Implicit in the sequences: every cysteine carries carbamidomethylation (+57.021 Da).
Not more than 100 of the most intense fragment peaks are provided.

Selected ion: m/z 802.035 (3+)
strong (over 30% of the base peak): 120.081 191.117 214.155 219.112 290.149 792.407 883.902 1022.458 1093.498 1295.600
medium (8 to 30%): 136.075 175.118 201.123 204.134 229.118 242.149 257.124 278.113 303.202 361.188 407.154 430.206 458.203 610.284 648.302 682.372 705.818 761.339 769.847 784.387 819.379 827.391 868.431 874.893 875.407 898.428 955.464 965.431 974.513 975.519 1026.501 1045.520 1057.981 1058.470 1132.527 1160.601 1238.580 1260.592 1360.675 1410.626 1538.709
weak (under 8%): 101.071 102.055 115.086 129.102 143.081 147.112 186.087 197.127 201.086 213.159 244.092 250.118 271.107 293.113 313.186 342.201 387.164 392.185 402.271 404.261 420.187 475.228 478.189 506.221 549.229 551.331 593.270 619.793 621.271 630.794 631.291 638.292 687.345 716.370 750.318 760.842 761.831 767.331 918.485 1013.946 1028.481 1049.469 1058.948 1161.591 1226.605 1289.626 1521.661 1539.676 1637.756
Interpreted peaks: 147.112 y1, 404.261 y3, 551.331 y4, 682.372 y5, 868.431 y7, 955.464 y8, 1026.501 y9, 1238.580 y11, 619.793 y11^2, 1295.600 y12, 648.302 y12^2, 1410.626 y13, 705.818 y13^2, 769.847 y14^2, 1637.756 y15, 819.379 y15^2, 883.902 y16^2, 965.431 y17^2, 1022.458 y18^2, 1057.981 y19^2, 1093.498 y20^2, 219.112 b2, 290.149 b3, 361.188 b4, 475.228 b5, 638.292 b6, 767.331 b7, 129.102 y1-H2O, 1521.661 y14-NH3, 760.842 y14-H2O^2, 761.339 y14-NH3^2, 874.893 y16-H2O^2, 1013.946 y18-NH3^2, 1049.469 y19-NH3^2, 458.203 b5-NH3, 621.271 b6-NH3, 191.117 a2, 115.086 int(AA-CO), 143.081 int(AA), 186.087 int(AN), 201.123 int(EV-CO), 229.118 int(EV), 244.092 int(QD), 250.118 int(NY-CO), 257.124 int(AAN), 278.113 int(NY), 293.113 int(YE), 407.154 int(NYE), 420.187 int(AANY), 478.189 int(ANYE), 506.221 int(NYEV), 101.071 immonium Q, 102.055 immonium E, 120.081 immonium F, 136.075 immonium Y
Sequence: AFAANYEVQDGPDASGEMFTRK
Confidence: 99%
Also possible: none
Formula: C104H154N28O36S | Calculated monoisotopic mass: 2403.0801 Da | Share of listed intensity explained: 66% | Bond coverage: 17 of 21 | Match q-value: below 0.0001 | Residues the ladder does not order: A1-F2, P12-D13, G16-E17, T20-R21
Probable second peptide in the scan: QIAENAGDEASIVVGK (2+, m/z 800.91): 204.134 y2, 242.149 b2, 303.202 y3, 313.186 b3, 402.271 y4, 974.513 y10

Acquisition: Digestion: trypsin. Measured on Orbitrap Exploris 480 (HCD).